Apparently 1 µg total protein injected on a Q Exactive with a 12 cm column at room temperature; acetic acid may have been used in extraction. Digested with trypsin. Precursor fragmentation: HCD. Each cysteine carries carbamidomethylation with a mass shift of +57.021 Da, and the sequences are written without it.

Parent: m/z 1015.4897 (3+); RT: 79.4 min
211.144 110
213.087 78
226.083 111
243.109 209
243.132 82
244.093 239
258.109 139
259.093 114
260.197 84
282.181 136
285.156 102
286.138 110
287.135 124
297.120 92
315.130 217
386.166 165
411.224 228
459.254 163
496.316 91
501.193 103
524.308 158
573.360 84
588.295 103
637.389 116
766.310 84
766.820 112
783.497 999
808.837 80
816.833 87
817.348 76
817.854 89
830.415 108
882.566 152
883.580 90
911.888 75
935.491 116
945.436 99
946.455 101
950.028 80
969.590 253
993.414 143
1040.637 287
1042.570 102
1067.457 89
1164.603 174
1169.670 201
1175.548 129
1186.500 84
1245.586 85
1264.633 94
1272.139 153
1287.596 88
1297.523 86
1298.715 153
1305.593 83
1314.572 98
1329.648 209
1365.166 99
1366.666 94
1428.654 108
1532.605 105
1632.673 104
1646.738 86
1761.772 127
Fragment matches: 260.197 y2 +LK, 573.360 y5 +AEL, 783.497 y7 +PL, 882.566 y8 +V, 969.590 y9 +S, 1040.637 y10 +A, 1169.670 y11 +E, 1298.715 y12 +E, 1272.139 y23++, 1329.648 y24++ +D, 1365.166 y25++ +A, 315.130 b4, 386.166 b5 +A, 501.193 b6 +D, 766.310 b15++, 1632.673 b16 +T, 816.833 b16++, 297.120 b4-H2O, 993.414 b19-H2O++, 287.135 a4, 211.144 int PL, 226.083 int GGE-H2O, 243.132 int IE, 244.093 int GGE, 258.109 int GEA, 259.093 int EE, 282.181 int PLA, 411.224 int PLAE, 524.308 int PLAEL, 637.389 int PLAELL
Leading candidate: AGGEADSEDEADRIDTIEEASVPLAELLK as its M+1 isotope (confidence 90%)
Elemental formula: C127H207N33O53 | Residues the ladder does not order: A1-E4, S7-D15, P23-L24, A25-L27, L28-K29